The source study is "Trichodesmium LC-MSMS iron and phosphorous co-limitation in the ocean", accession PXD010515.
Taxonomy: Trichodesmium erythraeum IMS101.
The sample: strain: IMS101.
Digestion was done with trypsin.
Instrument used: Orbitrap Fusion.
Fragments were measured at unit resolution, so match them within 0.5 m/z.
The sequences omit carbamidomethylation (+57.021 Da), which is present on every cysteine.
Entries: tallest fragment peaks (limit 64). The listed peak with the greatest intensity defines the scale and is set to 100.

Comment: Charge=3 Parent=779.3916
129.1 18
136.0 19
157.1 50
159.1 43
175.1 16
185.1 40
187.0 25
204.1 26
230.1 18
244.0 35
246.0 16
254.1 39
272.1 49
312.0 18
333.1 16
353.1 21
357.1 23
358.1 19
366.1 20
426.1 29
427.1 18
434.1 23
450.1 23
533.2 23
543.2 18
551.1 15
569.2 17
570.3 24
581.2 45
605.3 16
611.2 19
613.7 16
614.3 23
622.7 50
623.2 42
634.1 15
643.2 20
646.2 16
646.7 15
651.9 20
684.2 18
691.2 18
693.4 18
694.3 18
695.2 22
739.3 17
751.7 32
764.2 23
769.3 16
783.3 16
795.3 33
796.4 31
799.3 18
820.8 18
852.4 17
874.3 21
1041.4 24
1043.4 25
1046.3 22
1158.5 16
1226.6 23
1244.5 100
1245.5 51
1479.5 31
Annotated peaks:
mz,ion
1244.5,y11
1245.5,y11 13C
622.7,y11++
157.1,a2
272.1,b3
581.2,y5
185.1,b2
254.1,b3-H2O
244.0,a3
795.3,y7
204.1,y2
187.0,y2-NH3
434.1,y4
353.1,b4-H2O
129.1,y1-H2O
694.3,y6
333.1,y3
646.2,b12++
Suggested sequence: LASVMNELSFPTNHTIFTEGK
Estimated probability: 99%
PTMs: none; Chemical formula: C104H162N26O33S; Monoisotopic mass: 2335.1518 Da; Mass error: +0.5 ppm; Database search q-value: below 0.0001; Protein: Cyclic nucleotide-binding protein (Tery_2905, Q110K1); Location: 28-48; Neutral mass: 2335.153 Da